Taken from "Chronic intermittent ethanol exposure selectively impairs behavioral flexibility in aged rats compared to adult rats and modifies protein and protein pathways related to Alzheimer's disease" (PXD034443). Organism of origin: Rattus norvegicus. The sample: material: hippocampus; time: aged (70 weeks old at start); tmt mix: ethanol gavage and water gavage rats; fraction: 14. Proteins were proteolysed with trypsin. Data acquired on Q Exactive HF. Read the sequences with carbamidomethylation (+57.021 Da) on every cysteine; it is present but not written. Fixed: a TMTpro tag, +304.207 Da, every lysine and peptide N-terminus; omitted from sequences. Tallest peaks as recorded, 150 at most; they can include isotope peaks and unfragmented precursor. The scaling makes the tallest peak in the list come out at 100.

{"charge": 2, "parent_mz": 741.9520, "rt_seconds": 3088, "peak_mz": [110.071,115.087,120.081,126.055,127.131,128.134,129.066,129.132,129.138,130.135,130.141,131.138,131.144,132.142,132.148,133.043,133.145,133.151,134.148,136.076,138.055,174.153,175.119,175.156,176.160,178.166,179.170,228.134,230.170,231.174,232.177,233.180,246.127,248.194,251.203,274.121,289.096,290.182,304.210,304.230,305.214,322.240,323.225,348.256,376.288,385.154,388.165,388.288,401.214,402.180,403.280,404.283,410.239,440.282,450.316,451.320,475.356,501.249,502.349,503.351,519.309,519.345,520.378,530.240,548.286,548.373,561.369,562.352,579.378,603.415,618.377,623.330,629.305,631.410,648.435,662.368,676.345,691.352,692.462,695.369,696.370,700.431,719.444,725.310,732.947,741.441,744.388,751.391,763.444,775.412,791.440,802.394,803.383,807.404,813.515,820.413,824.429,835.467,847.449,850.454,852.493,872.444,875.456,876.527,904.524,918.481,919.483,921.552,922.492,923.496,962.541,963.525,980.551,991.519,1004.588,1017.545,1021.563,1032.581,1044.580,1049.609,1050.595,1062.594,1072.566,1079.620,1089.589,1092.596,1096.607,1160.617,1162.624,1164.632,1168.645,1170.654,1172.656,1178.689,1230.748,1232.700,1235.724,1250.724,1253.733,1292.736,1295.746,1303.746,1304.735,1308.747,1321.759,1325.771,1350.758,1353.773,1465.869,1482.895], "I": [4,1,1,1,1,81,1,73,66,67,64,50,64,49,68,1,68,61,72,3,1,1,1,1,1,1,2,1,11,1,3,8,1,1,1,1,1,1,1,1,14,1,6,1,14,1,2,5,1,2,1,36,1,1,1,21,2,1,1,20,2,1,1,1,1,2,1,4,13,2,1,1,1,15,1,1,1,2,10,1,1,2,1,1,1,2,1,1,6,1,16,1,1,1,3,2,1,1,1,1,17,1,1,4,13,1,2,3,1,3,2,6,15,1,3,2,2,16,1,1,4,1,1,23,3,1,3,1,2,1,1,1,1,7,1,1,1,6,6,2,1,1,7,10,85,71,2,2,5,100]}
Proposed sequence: VVQCLQK
Conf.: 99%
Close rivals: n/a
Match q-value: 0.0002; Precursor neutral mass: 1481.889 Da
Ion assignments: y1 at 451.320; y2 at 579.378; y3 at 692.462; y4 at 852.493; y5 at 980.551; y6 at 1079.620; b1 at 404.283; b2 at 503.351; b3 at 631.410; b4 at 791.440; b5 at 904.524; b6 at 1032.581; y2-18 at 561.369; y2-17 at 562.352; y4-17 at 835.467; y5-17 at 963.525; y6-17 at 1062.594; a1 at 376.288; a2 at 475.356; a3 at 603.415; a4 at 763.444; a5 at 876.527; a6 at 1004.588; prec-18(2+) at 732.947; prec at 1482.895; internal-VQC at 388.165; internal-QCL at 402.180; internal-VQCL at 501.249; internal-QCLQ at 530.240; C(cam) immonium at 133.043; cleaved tag at 305.214; reporter at 127.131; reporter at 128.134; reporter at 129.132; reporter at 129.138; reporter at 130.135; reporter at 130.141; reporter at 131.138; reporter at 131.144; reporter at 132.142; reporter at 132.148; reporter at 133.145; reporter at 133.151; reporter at 134.148